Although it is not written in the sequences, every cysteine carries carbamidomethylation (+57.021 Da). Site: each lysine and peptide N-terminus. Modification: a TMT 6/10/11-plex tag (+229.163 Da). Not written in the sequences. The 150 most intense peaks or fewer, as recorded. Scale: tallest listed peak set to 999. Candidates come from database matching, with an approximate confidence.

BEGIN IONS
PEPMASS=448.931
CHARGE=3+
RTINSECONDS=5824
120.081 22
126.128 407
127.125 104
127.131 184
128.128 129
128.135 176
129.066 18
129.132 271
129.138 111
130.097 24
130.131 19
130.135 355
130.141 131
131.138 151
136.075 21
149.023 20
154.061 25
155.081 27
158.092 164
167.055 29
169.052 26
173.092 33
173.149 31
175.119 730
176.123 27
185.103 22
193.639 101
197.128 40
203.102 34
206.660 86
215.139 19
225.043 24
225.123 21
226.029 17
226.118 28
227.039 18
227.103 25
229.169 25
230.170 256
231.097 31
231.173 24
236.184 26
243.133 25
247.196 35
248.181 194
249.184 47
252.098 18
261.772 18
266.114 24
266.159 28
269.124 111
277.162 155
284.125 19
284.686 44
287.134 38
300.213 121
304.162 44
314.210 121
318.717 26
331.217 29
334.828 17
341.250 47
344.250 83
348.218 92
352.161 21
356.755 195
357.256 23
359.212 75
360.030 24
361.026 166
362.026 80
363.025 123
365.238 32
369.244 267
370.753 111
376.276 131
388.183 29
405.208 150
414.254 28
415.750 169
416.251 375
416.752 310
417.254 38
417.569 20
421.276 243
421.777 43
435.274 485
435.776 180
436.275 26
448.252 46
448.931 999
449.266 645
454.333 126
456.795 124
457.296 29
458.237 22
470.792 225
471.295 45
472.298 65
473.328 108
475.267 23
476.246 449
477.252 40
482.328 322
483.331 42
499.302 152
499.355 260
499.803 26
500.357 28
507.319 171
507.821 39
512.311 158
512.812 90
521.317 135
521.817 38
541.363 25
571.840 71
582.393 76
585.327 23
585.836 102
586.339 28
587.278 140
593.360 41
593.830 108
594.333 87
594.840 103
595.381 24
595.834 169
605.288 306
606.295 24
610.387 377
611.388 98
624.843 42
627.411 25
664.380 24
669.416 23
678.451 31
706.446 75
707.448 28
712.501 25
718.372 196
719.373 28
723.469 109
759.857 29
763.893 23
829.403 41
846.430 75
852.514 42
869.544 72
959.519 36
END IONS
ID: RLQLEATER [0.99]
Modifications: only the fixed ones | Share of listed intensity explained: 63% | Organism: Homo sapiens | Neutral mass: 1343.771 Da | Cleavage: one end was not made by the enzyme | Residues whose order the peaks leave open: none
Labelled peaks: 126.128 (tag reporter) | 127.125 (tag reporter) | 127.131 (tag reporter) | 128.128 (tag reporter) | 128.135 (tag reporter) | 129.132 (tag reporter) | 129.138 (tag reporter) | 130.131 (tag reporter) | 130.135 (tag reporter) | 130.141 (tag reporter) | 131.138 (tag reporter) | 155.081 (int. AT-H2O) | 158.092 (y1-NH3) | 173.092 (int. AT) | 175.119 (y1) | 176.123 (y1 iso1) | 193.639 (b1^2+) | 203.102 (int. TE-CO) | 215.139 (int. LE-CO) | 225.123 (int. LE-H2O) | 230.170 (intact tag) | 231.097 (int. TE) | 231.173 (intact tag iso1) | 243.133 (int. LE) | 287.134 (y2-NH3) | 304.162 (y2) | 314.210 (b3^2+) | 370.753 (b4^2+) | 388.183 (y3-NH3) | 405.208 (y3) | 435.274 (b5^2+) | 435.776 (b5^2+ iso1) | 436.275 (b5^2+ iso2) | 448.931 (p^3+) | 449.266 (p^3+ iso1) | 458.237 (y4-H2O) | 470.792 (b6^2+) | 471.295 (b6^2+ iso1) | 476.246 (y4) | 477.252 (y4 iso1) | 482.328 (b2-NH3) | 483.331 (b2-NH3 iso1) | 499.355 (b2) | 500.357 (b2 iso1) | 512.311 (b7-H2O^2+) | 512.812 (b7-H2O^2+ iso1) | 521.317 (b7^2+) | 521.817 (b7^2+ iso1) | 585.836 (b8^2+) | 586.339 (b8^2+ iso1) | 587.278 (y5-H2O) | 605.288 (y5) | 606.295 (y5 iso1) | 610.387 (b3-NH3) | 611.388 (b3-NH3 iso1) | 627.411 (b3) | 718.372 (y6) | 719.373 (y6 iso1) | 723.469 (b4-NH3) | 829.403 (y7-NH3) | 846.430 (y7) | 852.514 (b5-NH3) | 869.544 (b5) | 959.519 (y8)

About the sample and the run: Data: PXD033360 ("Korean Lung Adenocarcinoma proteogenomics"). organism=Homo sapiens. enzyme=trypsin. The measurements used Q Exactive as the mass spectrometer and HCD for fragmentation.